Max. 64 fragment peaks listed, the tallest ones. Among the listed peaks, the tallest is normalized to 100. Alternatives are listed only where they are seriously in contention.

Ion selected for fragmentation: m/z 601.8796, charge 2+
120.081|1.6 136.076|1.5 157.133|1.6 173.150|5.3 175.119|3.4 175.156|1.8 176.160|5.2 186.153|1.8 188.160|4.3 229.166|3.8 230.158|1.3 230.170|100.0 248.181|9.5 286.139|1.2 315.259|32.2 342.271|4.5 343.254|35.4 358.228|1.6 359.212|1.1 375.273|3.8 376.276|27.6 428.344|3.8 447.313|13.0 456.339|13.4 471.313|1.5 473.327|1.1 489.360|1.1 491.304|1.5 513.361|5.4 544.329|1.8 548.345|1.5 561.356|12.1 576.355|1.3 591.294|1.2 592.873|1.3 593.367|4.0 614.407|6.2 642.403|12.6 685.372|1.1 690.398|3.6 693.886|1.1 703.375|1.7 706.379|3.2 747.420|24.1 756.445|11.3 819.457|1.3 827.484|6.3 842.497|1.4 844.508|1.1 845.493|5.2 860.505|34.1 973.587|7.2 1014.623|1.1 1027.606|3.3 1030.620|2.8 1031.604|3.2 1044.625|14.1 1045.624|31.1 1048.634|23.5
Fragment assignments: {"tag ion": 230.170, "a1": 315.259, "b1": 343.254, "y1": 376.276, "a2": 428.344, "y2": 447.313, "b2": 456.339, "b3": 513.361, "y3-NH3": 544.329, "y3": 561.356, "precursor-H2O²⁺": 592.873, "precursor-NH3²⁺": 593.367, "a4": 614.407, "b4": 642.403, "y4": 690.398, "y5": 747.420, "b5": 756.445, "b6": 827.484, "y6-H2O": 842.497, "y6": 860.505}
Possible identities:
1. [+229.1629]-ILGENAK[+229.1629] [almost certain, 99%]
PTMs: a TMT 6/10/11-plex tag on the N-terminus and a TMT 6/10/11-plex tag on K7
Formula: C48[13C]8H97N11[15N]2O15
Calculated monoisotopic mass: 1201.7436 Da
Precursor mass error: +0.9 ppm
Backbone bonds with an ion: 6 of 6
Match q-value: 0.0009
Neutral mass: 1201.745 Da

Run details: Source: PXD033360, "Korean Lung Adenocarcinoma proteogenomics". The origin of the sample is Homo sapiens. Sample conditions: material: lung tissue; clinical group: never-smoker lung adenocarcinoma without EGFR or ALK alteration; extract: tryptic peptides, high-pH reversed-phase fraction, global proteome; fraction: 9. Proteolytic enzyme: trypsin. Acquisition details: instrument Q Exactive, fragmentation HCD.